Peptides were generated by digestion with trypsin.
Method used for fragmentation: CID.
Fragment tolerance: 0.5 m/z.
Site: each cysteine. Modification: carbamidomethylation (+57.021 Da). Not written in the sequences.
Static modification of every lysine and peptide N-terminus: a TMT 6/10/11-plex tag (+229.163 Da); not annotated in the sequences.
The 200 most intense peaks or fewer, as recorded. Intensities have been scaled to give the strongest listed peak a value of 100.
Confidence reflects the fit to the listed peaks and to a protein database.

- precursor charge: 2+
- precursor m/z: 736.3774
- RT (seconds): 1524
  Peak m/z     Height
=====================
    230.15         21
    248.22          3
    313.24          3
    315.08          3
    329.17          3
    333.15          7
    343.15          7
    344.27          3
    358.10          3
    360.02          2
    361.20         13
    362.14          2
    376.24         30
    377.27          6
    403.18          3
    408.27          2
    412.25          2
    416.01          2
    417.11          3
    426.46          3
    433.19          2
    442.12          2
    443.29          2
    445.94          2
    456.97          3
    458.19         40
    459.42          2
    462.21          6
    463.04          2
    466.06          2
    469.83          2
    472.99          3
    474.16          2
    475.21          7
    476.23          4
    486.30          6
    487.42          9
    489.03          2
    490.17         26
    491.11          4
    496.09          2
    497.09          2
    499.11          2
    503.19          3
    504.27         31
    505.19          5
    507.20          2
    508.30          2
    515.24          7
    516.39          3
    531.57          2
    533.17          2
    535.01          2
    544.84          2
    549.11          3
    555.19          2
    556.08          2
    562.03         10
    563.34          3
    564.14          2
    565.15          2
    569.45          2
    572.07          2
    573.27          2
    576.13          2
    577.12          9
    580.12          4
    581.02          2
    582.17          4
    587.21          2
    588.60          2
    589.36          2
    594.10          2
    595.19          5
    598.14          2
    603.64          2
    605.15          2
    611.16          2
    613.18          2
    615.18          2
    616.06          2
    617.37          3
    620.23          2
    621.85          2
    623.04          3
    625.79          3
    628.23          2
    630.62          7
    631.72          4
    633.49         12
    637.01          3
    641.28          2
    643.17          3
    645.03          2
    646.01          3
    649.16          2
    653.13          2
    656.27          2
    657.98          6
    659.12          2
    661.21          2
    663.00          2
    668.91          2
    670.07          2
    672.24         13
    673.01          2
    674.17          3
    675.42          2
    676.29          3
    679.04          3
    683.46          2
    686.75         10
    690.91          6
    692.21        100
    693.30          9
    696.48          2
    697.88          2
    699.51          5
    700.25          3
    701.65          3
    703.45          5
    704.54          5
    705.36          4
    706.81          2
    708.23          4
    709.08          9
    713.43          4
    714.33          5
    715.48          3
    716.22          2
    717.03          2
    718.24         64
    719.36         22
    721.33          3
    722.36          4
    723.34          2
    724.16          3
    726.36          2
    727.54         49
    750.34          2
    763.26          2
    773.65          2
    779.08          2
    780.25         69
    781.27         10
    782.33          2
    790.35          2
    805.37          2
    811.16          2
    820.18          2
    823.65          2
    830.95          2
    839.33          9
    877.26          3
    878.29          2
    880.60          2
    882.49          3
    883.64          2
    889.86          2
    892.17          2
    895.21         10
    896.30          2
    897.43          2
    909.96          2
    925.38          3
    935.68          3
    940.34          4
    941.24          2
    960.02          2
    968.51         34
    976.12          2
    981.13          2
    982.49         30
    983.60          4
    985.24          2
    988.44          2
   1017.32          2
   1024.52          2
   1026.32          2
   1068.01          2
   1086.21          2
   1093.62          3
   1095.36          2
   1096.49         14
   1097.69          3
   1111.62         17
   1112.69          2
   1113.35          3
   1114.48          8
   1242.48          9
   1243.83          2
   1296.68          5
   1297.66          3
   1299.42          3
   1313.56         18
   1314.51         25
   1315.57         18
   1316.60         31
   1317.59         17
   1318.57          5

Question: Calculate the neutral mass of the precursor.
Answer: It is 1470.740 Da, since (m/z − 1.00728) × 2 gives that value.

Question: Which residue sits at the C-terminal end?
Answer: K, that is, lysine.

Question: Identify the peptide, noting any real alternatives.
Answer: MESDFEQK 0.99

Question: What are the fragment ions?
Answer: 333.15 [a1]; 361.20 [b1]; 362.14 [b1 isotope]; 376.24 [y1]; 377.27 [y1 isotope]; 462.21 [a2]; 487.42 [y2-NH3]; 490.17 [b2]; 491.11 [b2 isotope]; 504.27 [y2]; 505.19 [y2 isotope]; 577.12 [b3]; 633.49 [y3]; 692.21 [b4]; 693.30 [b4 isotope]; 727.54 [prec-H2O 2+]; 780.25 [y4]; 781.27 [y4 isotope]; 839.33 [b5]; 895.21 [y5]; 896.30 [y5 isotope]; 968.51 [b6]; 982.49 [y6]; 983.60 [y6 isotope]; 1096.49 [b7]; 1111.62 [y7]; 1112.69 [y7 isotope]

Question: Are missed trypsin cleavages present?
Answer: Zero.

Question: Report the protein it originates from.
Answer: Protein diaphanous homolog 1 (DIAPH1, O60610), residues 505 to 512.